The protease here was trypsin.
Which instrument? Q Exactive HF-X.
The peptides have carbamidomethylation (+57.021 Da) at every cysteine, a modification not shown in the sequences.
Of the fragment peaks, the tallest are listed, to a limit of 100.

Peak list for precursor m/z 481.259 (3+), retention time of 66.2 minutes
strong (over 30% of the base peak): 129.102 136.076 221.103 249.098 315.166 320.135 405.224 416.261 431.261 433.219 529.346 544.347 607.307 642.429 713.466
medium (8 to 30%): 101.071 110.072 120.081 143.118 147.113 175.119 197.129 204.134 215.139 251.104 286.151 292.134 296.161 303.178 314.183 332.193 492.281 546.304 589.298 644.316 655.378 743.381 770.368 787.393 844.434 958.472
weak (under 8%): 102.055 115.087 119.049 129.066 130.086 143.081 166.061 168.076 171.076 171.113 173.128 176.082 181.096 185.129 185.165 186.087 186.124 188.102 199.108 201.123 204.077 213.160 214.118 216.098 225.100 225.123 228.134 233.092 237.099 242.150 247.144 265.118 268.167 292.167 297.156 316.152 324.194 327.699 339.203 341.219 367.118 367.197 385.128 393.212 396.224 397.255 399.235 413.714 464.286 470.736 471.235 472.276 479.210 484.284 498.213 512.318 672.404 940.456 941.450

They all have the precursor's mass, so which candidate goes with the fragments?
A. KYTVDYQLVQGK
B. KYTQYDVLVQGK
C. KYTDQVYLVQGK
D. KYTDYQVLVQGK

KYTVDYQLVQGK, choice A. b and y ions with a match: 11 for A, 7 for B, 7 for C and 7 for D.

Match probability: 99%
Peak identities:
- 101.071: Imm-Q
- 129.102: y1-H2O
- 130.086: y1-NH3
- 136.076: Imm-Y
- 147.113: y1
- 186.124: y2-H2O
- 188.102: b3-H2O++
- 204.134: y2
- 292.167: b2
- 314.183: y3-H2O
- 315.166: y3-NH3
- 316.152: internal TVD
- 332.193: y3
- 341.219: internal QLV
- 393.212: b3
- 431.261: y4
- 464.286: a4
- 479.210: internal YTVD
- 492.281: b4
- 544.347: y5
- 589.298: b5-H2O
- 607.307: b5
- 655.378: y6-NH3
- 672.404: y6
- 770.368: b6
Likely co-fragmented peptide: ELAAVNTVCSHIK (3+, m/z 481.25): y3 397.255, y4 484.284, y5 644.316, y7 844.434, b9 958.472